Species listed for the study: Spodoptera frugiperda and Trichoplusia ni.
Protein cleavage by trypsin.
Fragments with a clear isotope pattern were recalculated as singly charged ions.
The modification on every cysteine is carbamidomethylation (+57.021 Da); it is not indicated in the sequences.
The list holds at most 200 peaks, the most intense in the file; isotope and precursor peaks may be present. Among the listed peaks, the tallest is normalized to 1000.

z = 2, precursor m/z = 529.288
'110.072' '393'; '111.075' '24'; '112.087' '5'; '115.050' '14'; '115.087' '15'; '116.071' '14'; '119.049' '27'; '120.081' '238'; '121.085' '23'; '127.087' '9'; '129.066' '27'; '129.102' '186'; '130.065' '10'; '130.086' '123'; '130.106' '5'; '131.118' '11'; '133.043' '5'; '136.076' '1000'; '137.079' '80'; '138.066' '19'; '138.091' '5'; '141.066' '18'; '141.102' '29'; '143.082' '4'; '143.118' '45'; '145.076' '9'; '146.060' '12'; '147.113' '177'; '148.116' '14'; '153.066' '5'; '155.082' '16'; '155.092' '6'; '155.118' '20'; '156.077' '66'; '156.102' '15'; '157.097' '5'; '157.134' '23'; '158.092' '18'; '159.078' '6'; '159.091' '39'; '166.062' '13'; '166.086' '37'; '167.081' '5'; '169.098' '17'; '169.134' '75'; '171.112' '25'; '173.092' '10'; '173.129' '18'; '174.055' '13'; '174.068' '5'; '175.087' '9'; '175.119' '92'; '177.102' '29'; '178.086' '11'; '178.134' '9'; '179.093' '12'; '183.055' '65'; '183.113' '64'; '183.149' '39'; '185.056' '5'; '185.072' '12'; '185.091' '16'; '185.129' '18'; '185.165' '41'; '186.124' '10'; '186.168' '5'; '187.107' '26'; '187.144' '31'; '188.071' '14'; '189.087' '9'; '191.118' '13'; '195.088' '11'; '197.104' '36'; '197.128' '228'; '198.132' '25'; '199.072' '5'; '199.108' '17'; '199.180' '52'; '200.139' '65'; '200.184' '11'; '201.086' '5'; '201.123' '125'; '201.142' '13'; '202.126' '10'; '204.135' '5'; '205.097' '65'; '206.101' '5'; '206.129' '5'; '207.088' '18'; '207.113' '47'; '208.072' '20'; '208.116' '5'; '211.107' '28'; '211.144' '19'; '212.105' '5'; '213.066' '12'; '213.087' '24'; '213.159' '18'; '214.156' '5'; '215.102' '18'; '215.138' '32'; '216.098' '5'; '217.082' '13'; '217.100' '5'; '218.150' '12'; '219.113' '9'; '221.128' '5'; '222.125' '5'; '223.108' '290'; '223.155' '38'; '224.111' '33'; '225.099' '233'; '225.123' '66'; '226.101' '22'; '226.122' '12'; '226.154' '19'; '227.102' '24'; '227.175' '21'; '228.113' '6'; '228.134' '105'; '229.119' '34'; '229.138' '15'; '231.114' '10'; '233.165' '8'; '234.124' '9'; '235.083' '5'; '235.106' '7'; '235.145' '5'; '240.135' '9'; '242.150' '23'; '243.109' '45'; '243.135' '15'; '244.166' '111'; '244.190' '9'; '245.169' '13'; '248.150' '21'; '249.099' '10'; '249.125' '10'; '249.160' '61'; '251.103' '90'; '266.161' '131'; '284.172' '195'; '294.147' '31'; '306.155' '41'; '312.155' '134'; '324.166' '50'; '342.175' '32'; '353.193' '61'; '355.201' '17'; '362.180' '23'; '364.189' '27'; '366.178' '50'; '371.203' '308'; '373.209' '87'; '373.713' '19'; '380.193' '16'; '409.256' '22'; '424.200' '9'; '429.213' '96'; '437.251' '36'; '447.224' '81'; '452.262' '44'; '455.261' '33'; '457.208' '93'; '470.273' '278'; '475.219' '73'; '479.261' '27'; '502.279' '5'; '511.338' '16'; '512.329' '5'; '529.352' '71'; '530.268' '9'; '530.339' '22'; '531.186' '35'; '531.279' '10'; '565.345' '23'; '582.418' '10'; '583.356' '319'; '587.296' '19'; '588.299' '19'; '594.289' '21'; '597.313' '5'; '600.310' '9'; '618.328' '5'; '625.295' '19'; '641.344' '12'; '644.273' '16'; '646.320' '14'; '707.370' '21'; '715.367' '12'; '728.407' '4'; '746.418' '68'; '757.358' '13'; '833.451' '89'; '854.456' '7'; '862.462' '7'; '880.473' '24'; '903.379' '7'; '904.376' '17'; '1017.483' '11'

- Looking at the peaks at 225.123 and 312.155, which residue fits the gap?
  The gap comes to 87.032. The residue that fits is serine (S), residue mass 87.032.

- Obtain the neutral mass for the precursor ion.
  The neutral mass is 1056.561 Da, from (m/z − 1.00728) × 2.

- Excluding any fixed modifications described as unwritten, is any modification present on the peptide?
  Yes, namely cyclisation to pyroglutamate on the N-terminus.

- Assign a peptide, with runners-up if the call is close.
    (-17.03)-QLSYLVSHK	99%

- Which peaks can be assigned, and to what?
  147.113 y1 | 284.172 y2 | 371.203 y3 | 470.273 y4 | 583.356 y5 | 746.418 y6 | 833.451 y7 | 225.123 b2 | 312.155 b3 | 475.219 b4 | 588.299 b5 | 129.102 y1-18 | 130.086 y1-17 | 266.161 y2-18 | 353.193 y3-18 | 452.262 y4-18 | 565.345 y5-18 | 728.407 y6-18 | 207.113 b2-18 | 294.147 b3-18 | 457.208 b4-18 | 197.128 a2 | 447.224 a4 | 169.098 int(VS-18) | 173.129 int(LS-28) | 183.113 int(LS-18) | 185.165 int(LV-28) | 187.107 int(VS) | 197.104 int(SH-28) | 201.123 int(LS) | 207.088 int(SH-18) | 213.159 int(LV) | 223.108 int(SY-28) | 225.099 int(SH) | 251.103 int(SY) | 306.155 int(VSH-18) | 324.166 int(VSH) | 364.189 int(LSY) | 437.251 int(LVSH) | 110.072 imm H | 136.076 imm Y | 111.075 imm H+i | 130.106 y1-18+i | 137.079 imm Y+i | 148.116 y1+i | 186.168 int(LV-28)+i | 198.132 a2+i | 202.126 int(LS)+i | 208.116 b2-18+i | 224.111 int(SY-28)+i | 226.101 int(SH)+i